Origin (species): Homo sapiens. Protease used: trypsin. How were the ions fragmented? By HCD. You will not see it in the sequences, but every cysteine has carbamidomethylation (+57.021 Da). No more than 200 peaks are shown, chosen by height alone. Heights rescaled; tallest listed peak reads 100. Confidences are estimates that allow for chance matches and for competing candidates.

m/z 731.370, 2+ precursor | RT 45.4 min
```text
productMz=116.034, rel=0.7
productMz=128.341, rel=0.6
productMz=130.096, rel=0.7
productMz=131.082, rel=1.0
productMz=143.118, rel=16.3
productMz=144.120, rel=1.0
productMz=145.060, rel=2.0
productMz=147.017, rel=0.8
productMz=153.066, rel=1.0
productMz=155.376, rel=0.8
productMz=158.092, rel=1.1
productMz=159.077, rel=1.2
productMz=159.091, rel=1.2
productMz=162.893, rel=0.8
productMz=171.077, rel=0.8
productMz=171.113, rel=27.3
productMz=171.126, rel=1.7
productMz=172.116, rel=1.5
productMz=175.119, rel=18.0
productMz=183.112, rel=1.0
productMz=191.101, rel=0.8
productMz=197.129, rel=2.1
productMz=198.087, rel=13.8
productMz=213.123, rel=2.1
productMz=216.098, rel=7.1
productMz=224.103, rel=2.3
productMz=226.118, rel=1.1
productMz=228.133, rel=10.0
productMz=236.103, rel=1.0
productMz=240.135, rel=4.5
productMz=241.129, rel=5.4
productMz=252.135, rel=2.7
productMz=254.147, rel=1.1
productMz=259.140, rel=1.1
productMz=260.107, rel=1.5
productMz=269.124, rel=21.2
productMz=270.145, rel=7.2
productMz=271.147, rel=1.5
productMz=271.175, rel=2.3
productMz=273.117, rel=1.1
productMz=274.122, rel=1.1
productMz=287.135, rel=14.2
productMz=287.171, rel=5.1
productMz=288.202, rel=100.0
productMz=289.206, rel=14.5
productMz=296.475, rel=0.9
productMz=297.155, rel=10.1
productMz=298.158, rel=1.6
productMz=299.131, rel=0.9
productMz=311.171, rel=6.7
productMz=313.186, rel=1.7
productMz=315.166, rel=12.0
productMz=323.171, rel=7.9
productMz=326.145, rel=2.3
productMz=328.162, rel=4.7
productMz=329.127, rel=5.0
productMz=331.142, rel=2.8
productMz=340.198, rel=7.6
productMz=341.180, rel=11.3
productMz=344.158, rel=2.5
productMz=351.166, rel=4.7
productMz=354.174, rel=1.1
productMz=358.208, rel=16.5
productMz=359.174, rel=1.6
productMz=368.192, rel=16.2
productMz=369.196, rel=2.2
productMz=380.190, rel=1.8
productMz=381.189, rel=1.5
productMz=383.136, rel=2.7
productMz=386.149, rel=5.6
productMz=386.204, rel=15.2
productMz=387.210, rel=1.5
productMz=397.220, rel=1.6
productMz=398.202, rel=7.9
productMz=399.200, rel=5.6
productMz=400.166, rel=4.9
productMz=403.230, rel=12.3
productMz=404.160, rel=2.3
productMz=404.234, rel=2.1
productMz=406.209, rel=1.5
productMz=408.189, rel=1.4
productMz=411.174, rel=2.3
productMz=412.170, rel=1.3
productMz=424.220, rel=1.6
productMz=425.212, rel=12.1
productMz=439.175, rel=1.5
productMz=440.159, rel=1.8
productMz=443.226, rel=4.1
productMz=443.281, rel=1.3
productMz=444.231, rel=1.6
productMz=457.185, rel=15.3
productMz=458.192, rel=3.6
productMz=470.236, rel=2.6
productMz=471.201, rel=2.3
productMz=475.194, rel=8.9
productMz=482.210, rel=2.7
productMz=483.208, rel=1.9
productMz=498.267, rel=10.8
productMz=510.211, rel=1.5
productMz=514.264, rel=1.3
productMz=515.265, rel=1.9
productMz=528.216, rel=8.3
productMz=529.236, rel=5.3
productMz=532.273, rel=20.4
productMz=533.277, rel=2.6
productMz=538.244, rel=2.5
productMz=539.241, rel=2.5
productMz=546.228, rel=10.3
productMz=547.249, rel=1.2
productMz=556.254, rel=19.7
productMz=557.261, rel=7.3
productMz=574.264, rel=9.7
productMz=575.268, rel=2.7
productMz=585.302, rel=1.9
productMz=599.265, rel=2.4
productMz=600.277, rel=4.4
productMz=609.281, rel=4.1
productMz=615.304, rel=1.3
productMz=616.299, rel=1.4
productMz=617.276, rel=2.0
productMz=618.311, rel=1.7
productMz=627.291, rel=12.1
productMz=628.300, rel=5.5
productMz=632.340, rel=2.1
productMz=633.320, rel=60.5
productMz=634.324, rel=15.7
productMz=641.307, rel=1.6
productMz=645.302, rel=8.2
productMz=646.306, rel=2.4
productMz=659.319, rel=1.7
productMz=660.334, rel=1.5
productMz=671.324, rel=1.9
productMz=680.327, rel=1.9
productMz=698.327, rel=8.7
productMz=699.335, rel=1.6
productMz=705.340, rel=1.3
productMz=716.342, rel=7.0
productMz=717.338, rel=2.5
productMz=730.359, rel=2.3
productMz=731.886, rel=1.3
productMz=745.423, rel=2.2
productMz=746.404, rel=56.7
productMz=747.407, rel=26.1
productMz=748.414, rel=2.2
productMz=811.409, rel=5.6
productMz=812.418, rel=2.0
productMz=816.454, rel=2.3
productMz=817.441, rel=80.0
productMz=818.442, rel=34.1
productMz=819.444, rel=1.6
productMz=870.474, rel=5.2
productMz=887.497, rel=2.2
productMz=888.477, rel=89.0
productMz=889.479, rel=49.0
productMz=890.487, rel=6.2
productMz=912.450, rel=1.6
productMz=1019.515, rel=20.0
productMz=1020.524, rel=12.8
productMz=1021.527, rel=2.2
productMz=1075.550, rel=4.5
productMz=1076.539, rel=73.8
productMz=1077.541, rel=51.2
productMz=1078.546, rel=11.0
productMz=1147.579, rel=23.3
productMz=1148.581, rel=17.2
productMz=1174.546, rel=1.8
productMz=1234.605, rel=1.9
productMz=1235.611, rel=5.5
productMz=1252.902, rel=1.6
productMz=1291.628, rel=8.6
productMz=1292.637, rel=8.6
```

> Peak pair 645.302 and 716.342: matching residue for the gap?
Gap 71.040: alanine (A), residue mass 71.037.

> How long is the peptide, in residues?
15 residues long.

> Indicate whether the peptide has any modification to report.
Yes, the peptide bears deamidation on Q12.

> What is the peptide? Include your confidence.
VAGSAGMAALTQ[+0.9840]DIR (0.99)

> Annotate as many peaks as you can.
288.202 (y2), 888.477 (y8), 817.441 (y7), 1076.539 (y10), 633.320 (y5), 746.404 (y6), 1077.541 (y10 iso1), 889.479 (y8 iso1), 818.442 (y7 iso1), 171.113 (b2), 747.407 (y6 iso1), 1147.579 (y11), 532.273 (y4), 1019.515 (y9), 556.254 (b7-H2O), 175.119 (y1), 1148.581 (y11 iso1), 358.208 (a5), 143.118 (a2), 368.192 (b5-H2O), 634.324 (y5 iso1), 386.204 (b5), 289.206 (y2 iso1), 287.135 (AGSA internal), 198.087 (AGS-H2O internal), 1020.524 (y9 iso1), 403.230 (y3), 425.212 (b6-H2O), 627.291 (b8-H2O), 315.166 (b4), 1078.546 (y10 iso2), 297.155 (b4-H2O), 228.133 (b3), 574.264 (b7), 698.327 (b9-H2O), 1291.628 (y13), 1292.637 (y13 iso1), 645.302 (b8), 557.261 (b7-H2O iso1), 216.098 (AGS internal), 716.342 (b9), 890.487 (y8 iso2), 811.409 (b10-H2O), 870.474 (y8-H2O), 287.171 (a4), 443.226 (b6), 331.142 (AGMA internal), 575.268 (b7 iso1), 533.277 (y4 iso1), 646.306 (b8 iso1), 271.175 (y2-NH3), 748.414 (y6 iso2), 369.196 (b5-H2O iso1), 1021.527 (y9 iso2), 404.234 (y3 iso1), 145.060 (GS internal), 812.418 (b10-H2O iso1), 1234.605 (y12), 1174.546 (b13), 699.335 (b9-H2O iso1), 444.231 (b6 iso1), 819.444 (y7 iso2), 298.158 (b4-H2O iso1), 172.116 (b2 iso1), 260.107 (AGM internal), 387.210 (b5 iso1), 616.299 (y5-NH3), 514.264 (y4-H2O), 615.304 (y5-H2O), 159.077 (SA internal), 274.122 (MAA internal), 158.092 (y1-NH3), 273.117 (GSAG internal), 131.082 (SA-CO internal), 144.120 (a2 iso1)

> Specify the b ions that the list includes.
b2, b3, b4, b5, b6, b7, b8, b9 and b13.

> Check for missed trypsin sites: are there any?
There are none.

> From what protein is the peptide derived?
Transferrin receptor protein 2 (TFR2, Q9UP52), residues 166 to 180.

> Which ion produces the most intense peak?
The peak at m/z 288.202 is the ion y2, which here means the last 2 residues (IR), charge 1+.